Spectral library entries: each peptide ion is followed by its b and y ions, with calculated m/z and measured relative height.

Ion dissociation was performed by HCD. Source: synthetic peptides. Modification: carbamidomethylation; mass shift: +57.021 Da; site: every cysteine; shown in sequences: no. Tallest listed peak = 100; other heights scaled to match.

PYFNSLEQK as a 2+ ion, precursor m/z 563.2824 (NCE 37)
147.113 100 y1
261.123 58 b2
275.171 22 y2
404.214 25 y3
718.373 17 y6
865.441 39 y7
1028.505 22 y8

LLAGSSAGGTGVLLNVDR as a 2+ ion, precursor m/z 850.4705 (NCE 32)
175.119 38 y1
227.175 71 b2
290.146 17 y2
298.213 11 b3
355.234 5 b4
389.214 11 y3
442.266 2 b5
503.257 34 y4
529.298 2 b6
600.335 3 b7
616.341 29 y5
714.378 2 b9
729.425 41 y6
828.494 8 y7
885.515 39 y8
971.516 2 b12
986.563 18 y9
1043.584 28 y10
1084.600 2 b13
1100.606 100 y11
1171.643 40 y12
1258.675 39 y13
1345.707 17 y14
1402.729 32 y15
1473.766 28 y16

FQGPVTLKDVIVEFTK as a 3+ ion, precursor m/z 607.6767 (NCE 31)
147.113 6 y1
248.160 6 y2
276.134 24 b2
333.156 4 b3
395.229 7 y3
524.271 7 y4
539.811 4 y9++
623.340 10 y5
646.877 8 y11++
696.411 1 y12++
736.424 11 y6
744.937 9 y13++
773.448 100 y14++
835.492 6 y7
837.477 7 y15++
950.519 13 y8
1078.614 8 y9
1085.599 1 b10
1191.698 5 y10
1292.746 3 y11
1391.814 1 y12

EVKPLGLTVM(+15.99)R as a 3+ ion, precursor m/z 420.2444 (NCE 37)
175.119 74 y1
229.118 1 b2
261.639 6 y4++
322.154 81 y2
421.223 81 y3
522.270 100 y4
567.350 2 b5
624.372 12 b6
635.354 5 y5
692.376 10 y6
838.503 16 b8
902.513 4 y8

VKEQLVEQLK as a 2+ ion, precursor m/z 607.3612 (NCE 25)
147.113 14 y1
228.171 43 b2
260.197 9 y2
357.213 15 b3
388.255 10 y3
413.737 1 b7++
477.766 2 b8++
485.272 6 b4
493.779 2 y8++
517.298 21 y4
534.308 1 b9++
557.827 64 y9++
598.356 25 b5
616.366 26 y5
697.424 11 b6
729.451 19 y6
826.467 6 b7
857.509 25 y7
954.525 8 b8
986.552 100 y8
1067.609 11 b9
1114.647 1 y9

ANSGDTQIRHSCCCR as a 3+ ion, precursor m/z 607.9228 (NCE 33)
175.119 2 y1
186.087 18 b2
273.119 2 b3
518.205 8 y7++
574.747 10 y8++
638.776 11 y9++
689.300 42 y10++
742.243 6 y5
746.814 22 y11++
775.324 45 y12++
818.841 100 y13++
824.325 6 b14++
875.862 7 y14++
879.302 5 y6

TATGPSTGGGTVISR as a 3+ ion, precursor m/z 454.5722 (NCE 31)
173.092 100 b2
175.119 31 y1
262.151 45 y2
274.140 12 b3
331.161 7 b4
375.235 94 y3
474.303 13 y4
689.394 6 y7
746.416 15 y8
847.463 6 y9

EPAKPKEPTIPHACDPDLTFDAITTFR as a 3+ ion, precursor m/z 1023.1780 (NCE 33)
175.119 9 y1
227.103 10 b2
298.140 5 b3
322.187 2 y2
423.235 7 y3
426.235 4 b4
524.283 10 y4
637.367 6 y5
663.364 2 b12++
698.859 5 y12++
698.883 5 b13++
708.404 49 y6
780.425 3 b7
823.431 11 y7
836.412 10 b15++
940.436 10 y16++
970.499 14 y8
988.962 45 y17++
1071.547 18 y9
1091.609 12 b10
1144.554 14 y20++
1184.631 29 y10
1273.123 4 y22++
1299.658 7 y11
1321.650 36 y23++
1323.149 7 b24++
1396.711 100 y12
1511.738 12 y13
1671.768 15 y14
1742.805 12 y15
1976.917 10 y17